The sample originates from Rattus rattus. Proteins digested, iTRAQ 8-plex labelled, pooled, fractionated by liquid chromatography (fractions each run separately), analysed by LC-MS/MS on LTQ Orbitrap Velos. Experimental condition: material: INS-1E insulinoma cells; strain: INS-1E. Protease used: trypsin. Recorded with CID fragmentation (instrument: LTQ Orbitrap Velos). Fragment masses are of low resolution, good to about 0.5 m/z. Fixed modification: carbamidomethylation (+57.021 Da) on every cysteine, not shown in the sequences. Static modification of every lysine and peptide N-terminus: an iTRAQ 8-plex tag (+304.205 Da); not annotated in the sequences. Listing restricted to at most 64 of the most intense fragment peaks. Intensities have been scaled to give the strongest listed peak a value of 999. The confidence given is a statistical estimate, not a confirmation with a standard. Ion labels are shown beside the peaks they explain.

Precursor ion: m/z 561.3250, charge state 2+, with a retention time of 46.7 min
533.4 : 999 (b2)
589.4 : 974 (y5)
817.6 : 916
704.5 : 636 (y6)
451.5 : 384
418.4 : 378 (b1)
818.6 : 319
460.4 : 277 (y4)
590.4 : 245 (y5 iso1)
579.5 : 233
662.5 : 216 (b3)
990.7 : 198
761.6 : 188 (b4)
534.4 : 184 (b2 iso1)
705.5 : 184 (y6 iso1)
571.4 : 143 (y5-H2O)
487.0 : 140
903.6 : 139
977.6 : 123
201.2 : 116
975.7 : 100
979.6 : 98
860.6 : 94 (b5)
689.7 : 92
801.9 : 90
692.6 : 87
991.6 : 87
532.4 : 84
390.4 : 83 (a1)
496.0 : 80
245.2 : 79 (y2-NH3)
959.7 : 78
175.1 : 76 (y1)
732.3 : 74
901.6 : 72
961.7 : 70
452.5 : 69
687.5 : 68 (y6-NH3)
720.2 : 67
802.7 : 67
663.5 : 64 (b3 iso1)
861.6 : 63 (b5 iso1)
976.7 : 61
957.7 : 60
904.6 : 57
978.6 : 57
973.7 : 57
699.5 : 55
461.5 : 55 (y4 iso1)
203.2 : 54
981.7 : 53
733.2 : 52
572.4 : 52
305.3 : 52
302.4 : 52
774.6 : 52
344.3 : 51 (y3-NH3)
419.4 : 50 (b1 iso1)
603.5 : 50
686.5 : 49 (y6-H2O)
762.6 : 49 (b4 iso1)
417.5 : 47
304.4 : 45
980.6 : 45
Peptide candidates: {"IDEVVSR": 0.99}
PTMs: only the fixed ones | Chemical formula: C41[13C]7H84N13[15N]O16 | Precursor error: -3.6 ppm | Bond coverage: 6 of 6 | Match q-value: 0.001 | Protein match: RNA demethylase ALKBH5 (Alkbh5, D3ZKD3) | Precursor neutral mass: 1120.635 Da | Order taken from the database: none